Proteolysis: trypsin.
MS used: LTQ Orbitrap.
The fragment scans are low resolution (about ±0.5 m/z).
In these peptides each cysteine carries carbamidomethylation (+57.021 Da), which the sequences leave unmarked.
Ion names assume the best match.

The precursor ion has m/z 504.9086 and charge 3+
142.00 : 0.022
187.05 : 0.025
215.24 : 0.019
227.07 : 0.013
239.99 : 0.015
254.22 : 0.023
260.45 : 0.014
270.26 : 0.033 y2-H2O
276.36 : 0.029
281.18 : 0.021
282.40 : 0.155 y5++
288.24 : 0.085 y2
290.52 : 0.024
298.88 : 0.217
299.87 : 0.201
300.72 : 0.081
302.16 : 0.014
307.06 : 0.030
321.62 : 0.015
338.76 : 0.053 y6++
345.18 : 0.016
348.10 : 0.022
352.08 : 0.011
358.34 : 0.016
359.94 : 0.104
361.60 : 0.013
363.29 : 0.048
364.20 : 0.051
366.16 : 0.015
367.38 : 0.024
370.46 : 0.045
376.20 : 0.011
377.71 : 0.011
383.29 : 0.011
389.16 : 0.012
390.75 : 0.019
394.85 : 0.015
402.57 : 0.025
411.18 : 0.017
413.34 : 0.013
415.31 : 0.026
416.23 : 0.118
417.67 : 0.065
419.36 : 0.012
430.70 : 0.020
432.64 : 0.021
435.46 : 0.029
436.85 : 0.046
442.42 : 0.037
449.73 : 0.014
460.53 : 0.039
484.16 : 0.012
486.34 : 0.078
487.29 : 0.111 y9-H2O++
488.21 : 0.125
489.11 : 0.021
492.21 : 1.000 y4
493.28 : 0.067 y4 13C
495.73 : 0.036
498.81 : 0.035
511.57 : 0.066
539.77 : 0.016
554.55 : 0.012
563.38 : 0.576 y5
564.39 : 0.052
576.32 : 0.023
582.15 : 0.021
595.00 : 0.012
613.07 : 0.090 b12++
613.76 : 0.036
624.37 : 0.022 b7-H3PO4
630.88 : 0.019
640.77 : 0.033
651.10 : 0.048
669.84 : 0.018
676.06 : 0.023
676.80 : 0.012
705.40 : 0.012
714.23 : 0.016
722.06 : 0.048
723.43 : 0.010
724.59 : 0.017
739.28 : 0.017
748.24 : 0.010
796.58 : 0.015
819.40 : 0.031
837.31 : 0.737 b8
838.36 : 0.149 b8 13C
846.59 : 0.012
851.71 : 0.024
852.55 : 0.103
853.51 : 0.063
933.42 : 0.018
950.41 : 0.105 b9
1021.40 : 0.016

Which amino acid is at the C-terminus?
R = arginine.

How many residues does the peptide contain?
The peptide has 14 residues.

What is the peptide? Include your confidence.
1. ILS(+79.97)GAEADLAGM(+15.99)LR | secure, 99%